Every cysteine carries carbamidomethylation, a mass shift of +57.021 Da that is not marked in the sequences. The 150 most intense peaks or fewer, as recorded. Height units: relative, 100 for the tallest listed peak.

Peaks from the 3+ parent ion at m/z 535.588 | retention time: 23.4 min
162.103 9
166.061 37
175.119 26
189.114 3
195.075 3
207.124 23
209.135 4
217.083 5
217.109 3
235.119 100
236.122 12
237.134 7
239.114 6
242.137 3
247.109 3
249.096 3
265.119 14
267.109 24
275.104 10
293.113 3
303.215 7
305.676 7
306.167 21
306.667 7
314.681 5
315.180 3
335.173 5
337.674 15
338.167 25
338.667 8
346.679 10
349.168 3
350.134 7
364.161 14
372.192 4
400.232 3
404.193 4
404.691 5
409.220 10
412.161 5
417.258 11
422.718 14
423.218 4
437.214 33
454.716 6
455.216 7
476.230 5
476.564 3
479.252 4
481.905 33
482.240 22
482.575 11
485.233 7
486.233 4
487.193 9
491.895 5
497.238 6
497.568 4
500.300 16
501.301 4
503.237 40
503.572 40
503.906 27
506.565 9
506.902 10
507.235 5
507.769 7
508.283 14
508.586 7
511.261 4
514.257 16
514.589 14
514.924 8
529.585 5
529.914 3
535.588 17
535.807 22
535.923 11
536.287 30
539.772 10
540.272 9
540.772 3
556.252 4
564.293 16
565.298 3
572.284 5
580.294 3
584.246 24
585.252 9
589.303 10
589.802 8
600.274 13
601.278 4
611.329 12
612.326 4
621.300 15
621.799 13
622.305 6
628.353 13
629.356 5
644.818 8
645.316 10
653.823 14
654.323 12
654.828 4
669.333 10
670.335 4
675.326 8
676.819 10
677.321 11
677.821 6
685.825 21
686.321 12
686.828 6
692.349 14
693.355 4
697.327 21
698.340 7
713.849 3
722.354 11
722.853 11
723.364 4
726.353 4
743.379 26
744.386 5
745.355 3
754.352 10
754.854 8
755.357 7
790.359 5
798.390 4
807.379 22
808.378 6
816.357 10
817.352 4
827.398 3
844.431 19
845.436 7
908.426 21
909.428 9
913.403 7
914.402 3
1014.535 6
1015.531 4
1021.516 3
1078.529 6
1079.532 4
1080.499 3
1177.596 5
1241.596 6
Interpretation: PHEYGLTDQM(+15.99)NKR [very high]
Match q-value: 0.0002; Protein: Calponin-homology (CH) domain-containing protein (RvY_07563, A0A1D1VC31); Measured neutral mass: 1603.742 Da
Peak assignments: 175.119 is y1, 207.124 is a2, 209.135 is y3++, 217.083 is TD internal, 217.109 is b2-H2O, 235.119 is b2, 236.122 is b2 M+1, 239.114 is HE-CO internal, 249.096 is HE-H2O internal, 265.119 is EY-CO internal, 267.109 is HE internal, 275.104 is EY-H2O internal, 293.113 is EY internal, 303.215 is y2, 314.681 is y5-CH4SO++, 315.180 is y5-CH4SO++ M+1, 338.167 is y5-NH3++, 338.667 is y5-NH3++ M+1, 346.679 is y5++, 349.168 is b6++, 350.134 is EYG internal, 364.161 is b3, 372.192 is y6-CH4SO++, 400.232 is y3-NH3, 404.193 is y6++, 417.258 is y3, 422.718 is y7-CH4SO++, 423.218 is y7-CH4SO++ M+1, 454.716 is y7++, 455.216 is y7++ M+1, 487.193 is HEYG internal, 503.237 is y12+++, 503.572 is y12+++ M+1, 503.906 is y12+++ M+2, 507.769 is y9-CH4SO++, 511.261 is y8++, 514.257 is prec-CH4SO+++, 514.589 is prec-CH4SO+++ M+1, 514.924 is prec-CH4SO+++ M+2, 529.585 is prec-H2O+++, 529.914 is prec-H2O+++ M+1, 535.588 is prec+++, 535.923 is prec+++ M+1, 539.772 is y9++, 540.272 is y9++ M+1, 540.772 is y9++ M+2, 556.252 is a5, 564.293 is y4, 565.298 is y4 M+1, 584.246 is b5, 585.252 is b5 M+1, 589.303 is y10-CH4SO++, 589.802 is y10-CH4SO++ M+1, 621.300 is y10++, 621.799 is y10++ M+1, 622.305 is y10++ M+2, 628.353 is y5-CH4SO, 629.356 is y5-CH4SO M+1, 653.823 is y11-CH4SO++, 654.323 is y11-CH4SO++ M+1, 654.828 is y11-CH4SO++ M+2, 669.333 is a6, 670.335 is a6 M+1, 675.326 is y5-NH3, 676.819 is y11-H2O++, 677.321 is y11-H2O++ M+1, 677.821 is y11-H2O++ M+2, 685.825 is y11++, 686.321 is y11++ M+1, 686.828 is y11++ M+2, 692.349 is y5, 693.355 is y5 M+1, 697.327 is b6, 722.354 is y12-CH4SO++, 722.853 is y12-CH4SO++ M+1, 743.379 is y6-CH4SO, 744.386 is y6-CH4SO M+1, 745.355 is y12-H2O++, 754.352 is y12++, 754.854 is y12++ M+1, 755.357 is y12++ M+2, 790.359 is y6-NH3, 807.379 is y6, 808.378 is y6 M+1, 844.431 is y7-CH4SO, 845.436 is y7-CH4SO M+1, 908.426 is y7, 909.428 is y7 M+1, 913.403 is b8, 914.402 is b8 M+1, 1014.535 is y9-CH4SO, 1015.531 is y9-CH4SO M+1, 1021.516 is y8, 1078.529 is y9, 1079.532 is y9 M+1, 1177.596 is y10-CH4SO, 1241.596 is y10

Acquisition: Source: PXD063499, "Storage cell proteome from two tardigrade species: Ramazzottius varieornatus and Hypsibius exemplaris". Species in the dataset: Ramazzottius varieornatus and Hypsibius exemplaris. Sample conditions: material: storage cells; treatment: starved 48 h. The peptides come from proteins digested with trypsin. The instrument was Orbitrap Exploris 480, and the fragmentation method was HCD.